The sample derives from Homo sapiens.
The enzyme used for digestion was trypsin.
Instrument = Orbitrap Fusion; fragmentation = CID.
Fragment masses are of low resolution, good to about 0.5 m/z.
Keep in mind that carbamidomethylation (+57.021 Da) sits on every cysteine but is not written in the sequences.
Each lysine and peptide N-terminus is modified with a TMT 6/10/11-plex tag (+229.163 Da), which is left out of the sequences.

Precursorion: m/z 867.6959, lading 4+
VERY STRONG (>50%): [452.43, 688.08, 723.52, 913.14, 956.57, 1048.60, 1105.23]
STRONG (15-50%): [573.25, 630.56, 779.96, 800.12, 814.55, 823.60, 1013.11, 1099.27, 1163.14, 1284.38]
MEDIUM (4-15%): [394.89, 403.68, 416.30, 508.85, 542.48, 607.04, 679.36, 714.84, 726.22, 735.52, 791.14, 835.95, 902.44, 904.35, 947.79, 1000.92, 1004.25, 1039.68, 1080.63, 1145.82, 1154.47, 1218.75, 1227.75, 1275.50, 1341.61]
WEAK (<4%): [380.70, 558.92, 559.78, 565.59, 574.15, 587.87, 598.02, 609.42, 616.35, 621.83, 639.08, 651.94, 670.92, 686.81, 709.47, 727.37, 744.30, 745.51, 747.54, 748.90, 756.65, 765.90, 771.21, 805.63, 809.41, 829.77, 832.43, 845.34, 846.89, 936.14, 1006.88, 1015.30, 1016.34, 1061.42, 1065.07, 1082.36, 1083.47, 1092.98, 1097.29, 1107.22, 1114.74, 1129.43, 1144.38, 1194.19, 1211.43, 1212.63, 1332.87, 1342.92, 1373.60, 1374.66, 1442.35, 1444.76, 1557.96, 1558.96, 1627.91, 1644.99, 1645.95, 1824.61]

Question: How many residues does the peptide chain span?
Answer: Residue count: 23.

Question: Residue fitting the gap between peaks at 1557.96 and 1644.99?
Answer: The distance between the peaks is 87.03, which fits the residue mass of serine (S), 87.03.

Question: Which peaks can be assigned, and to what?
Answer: 1105.23 y16^2+; 902.44 b4; 573.25 b6^2+ +IE; 1373.60 b8 +ND; 1444.76 b9 +A; 1557.96 b10 +L; 1644.99 b11 +S; 936.14 b13^2+ +PE; 630.56 a2; 1558.96 b10 iso1; 1645.95 b11 iso1

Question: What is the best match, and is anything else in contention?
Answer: KAEDIENDALSPEEQEECKNYLR 0.98

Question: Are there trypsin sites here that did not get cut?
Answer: 2 skipped, after K1 and K19.

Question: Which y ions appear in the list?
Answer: y16.

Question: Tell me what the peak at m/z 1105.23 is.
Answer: mz=1105.23; ion=y16^2+; description=the last 16 residues (DALSPEEQEECKNYLR), charge 2+

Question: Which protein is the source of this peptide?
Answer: E3 SUMO-protein ligase RanBP2 (RANBP2, P49792), residues 690 to 712.